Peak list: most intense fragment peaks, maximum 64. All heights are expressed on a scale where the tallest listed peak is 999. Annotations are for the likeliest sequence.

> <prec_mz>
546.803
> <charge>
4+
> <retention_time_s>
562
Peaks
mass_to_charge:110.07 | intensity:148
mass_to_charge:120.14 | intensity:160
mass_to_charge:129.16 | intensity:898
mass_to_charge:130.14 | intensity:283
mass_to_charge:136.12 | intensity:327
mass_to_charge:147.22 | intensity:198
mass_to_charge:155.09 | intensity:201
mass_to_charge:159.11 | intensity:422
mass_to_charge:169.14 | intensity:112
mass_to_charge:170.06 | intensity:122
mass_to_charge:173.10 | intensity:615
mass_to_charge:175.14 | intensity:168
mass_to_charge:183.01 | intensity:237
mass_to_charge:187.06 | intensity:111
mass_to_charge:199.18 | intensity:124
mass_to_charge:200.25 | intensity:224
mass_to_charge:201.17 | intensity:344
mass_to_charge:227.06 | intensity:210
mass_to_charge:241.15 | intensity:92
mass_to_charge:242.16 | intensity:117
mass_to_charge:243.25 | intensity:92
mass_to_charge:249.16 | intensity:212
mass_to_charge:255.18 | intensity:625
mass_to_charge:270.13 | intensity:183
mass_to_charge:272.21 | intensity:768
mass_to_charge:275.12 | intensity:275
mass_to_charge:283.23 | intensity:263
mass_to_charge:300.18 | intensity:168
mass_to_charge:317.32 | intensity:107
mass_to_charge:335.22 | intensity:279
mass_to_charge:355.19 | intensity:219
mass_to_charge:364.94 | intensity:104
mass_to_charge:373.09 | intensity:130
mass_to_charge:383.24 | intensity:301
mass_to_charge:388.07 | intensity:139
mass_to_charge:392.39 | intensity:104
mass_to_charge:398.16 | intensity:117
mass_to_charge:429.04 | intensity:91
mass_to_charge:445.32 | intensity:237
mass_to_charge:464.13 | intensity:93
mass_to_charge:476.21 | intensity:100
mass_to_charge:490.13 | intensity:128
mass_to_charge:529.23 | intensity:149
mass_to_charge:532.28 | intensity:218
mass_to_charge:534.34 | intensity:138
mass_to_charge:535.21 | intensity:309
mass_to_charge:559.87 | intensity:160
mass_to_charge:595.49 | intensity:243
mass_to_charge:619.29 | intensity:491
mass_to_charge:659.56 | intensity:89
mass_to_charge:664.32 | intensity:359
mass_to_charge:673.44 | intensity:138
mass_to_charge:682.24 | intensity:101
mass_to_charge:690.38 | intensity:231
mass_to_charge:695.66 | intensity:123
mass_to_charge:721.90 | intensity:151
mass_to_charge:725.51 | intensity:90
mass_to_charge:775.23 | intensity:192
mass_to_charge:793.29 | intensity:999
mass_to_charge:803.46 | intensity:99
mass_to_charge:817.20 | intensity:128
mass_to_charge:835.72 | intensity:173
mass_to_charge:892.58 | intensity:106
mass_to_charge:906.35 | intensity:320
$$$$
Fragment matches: 147.22 [y(1) +K], 275.12 [y(2) +K], 445.32 [y(4) +GL], 532.28 [y(5) +S], 619.29 [y(6) +S], 690.38 [y(7) +A], 803.46 [y(8) +L], 721.90 [y(14)²⁺], 892.58 [y(17)²⁺ +LDL], 129.16 [y(1)-H2O], 183.01 [b(2)-H2O], 559.87 [b(10)-H2O²⁺], 173.10 [a(2)], 201.17 [b(2) or b(4)²⁺], 595.49 [b(11)-H2O²⁺ or y(17)³⁺], 110.07 [immonium H]
Assignment: EASLLDLKEHASSLASSGLKK, 0.99
Theoretical neutral mass: 2183.1798 Da
Bond coverage: 9 of 20
Measured neutral mass: 2183.183 Da
Residues whose order the peaks leave open: E1-L4, L5-L7, K8-S13, G18-L19

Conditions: Protease used: trypsin. The experiment used Orbitrap Fusion Lumos as its mass spectrometer. Fragments were measured at unit resolution, so match them within 0.5 m/z.